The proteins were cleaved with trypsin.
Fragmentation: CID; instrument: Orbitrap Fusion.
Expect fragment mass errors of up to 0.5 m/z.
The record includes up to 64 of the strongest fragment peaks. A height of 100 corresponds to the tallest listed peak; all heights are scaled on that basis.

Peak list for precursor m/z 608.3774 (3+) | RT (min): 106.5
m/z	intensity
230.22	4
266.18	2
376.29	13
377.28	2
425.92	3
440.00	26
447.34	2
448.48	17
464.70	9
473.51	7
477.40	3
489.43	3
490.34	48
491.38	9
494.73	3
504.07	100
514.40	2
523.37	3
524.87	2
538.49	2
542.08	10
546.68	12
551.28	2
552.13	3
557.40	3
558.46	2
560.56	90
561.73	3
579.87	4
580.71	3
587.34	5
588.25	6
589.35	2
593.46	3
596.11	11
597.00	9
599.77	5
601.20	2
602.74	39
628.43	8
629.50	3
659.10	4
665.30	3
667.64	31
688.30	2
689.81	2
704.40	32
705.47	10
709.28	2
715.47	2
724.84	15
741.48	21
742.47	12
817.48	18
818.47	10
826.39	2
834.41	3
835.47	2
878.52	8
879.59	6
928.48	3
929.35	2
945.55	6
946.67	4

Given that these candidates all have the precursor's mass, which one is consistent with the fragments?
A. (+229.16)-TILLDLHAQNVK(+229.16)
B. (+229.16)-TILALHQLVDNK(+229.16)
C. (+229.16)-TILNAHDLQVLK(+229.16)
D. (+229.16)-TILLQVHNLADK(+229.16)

B, peptide (+229.16)-TILALHQLVDNK(+229.16).

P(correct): 0.99
Peak identities:
b7^2: 504.07
b8^2: 560.56
y2: 490.34
precursor-18^3: 602.74
y4: 704.40
b10^2: 667.64
b6^2: 440.00
b5: 741.48
y5: 817.48
b11^2: 724.84
y1: 376.29
b5 isotope: 742.47
y7^2: 542.08
y4 isotope: 705.47
y5 isotope: 818.47
y2 isotope: 491.38
b4: 628.43
b6: 878.52
y6^2: 473.51
y6: 945.55
y3-18: 587.34
y6 isotope: 946.67
b4 isotope: 629.50
y6-17: 928.48
b3: 557.40
y6-17 isotope: 929.35
y1 isotope: 377.28